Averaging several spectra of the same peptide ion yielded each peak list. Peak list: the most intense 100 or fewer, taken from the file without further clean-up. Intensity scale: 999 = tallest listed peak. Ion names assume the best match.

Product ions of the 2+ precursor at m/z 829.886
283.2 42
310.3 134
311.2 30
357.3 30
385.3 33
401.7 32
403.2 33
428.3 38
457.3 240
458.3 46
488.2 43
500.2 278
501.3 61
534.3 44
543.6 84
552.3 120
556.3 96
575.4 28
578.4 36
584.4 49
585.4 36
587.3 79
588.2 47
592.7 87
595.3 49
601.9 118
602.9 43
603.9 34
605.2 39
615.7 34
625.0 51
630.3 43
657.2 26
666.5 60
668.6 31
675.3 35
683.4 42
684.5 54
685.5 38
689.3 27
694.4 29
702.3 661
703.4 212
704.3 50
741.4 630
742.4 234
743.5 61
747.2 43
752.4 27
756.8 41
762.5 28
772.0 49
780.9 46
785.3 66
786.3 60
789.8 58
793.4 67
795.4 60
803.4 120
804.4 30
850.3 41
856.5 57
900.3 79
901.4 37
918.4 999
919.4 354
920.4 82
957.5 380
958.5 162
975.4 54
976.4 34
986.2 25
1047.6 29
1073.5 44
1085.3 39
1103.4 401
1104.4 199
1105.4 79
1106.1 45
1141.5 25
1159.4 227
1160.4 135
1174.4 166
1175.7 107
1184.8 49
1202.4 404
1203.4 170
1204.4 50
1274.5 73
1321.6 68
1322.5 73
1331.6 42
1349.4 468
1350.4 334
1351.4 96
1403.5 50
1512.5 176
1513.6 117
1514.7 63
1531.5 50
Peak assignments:
918.4,b8+
702.3,b6+
741.4,y6+
1349.4,b12+
1202.4,b11+
1103.4,b10+
957.5,y8+
919.4,b8+ isotope
1350.4,b12+ isotope
500.2,b4+
457.3,y3+
742.4,y6+ isotope
1159.4,y10+
703.4,b6+ isotope
1104.4,b10+ isotope
1512.5,b13+
1203.4,b11+ isotope
958.5,y8+ isotope
1160.4,y10+ isotope
310.3,y2+
803.4,b7+
552.3,b10++
601.9,b11++
1513.6,b13+ isotope
556.3,y4+
587.3,b5+
900.3,b8-H2O+
1274.5,y11+
785.3,b7-H2O+
501.3,b4+ isotope
856.5,y7+
975.4,b9+
684.5,y5+
1403.5,y12+
458.3,y3+ isotope
1331.6,b12-H2O+
976.4,b9+ isotope
385.3,b3+
357.3,a3+
804.4,b7+ isotope
1141.5,y10-H2O+
Leading candidate: VREDSDTDGQVFYK
Probability correct: 99%
Other contenders: n/a
Modifications: none | Calculated mass: 1657.7584 Da | Share of listed intensity explained: 74% | Cleavages seen: 12 of 13 | From protein: Tail-specific protease (prc, P23865) | Taxon: Escherichia coli | Residues the ladder does not order: V1-R2

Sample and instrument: organism=Escherichia coli. Peptides were fragmented with CID. Low-resolution MS/MS; allow 0.5 m/z on fragment masses.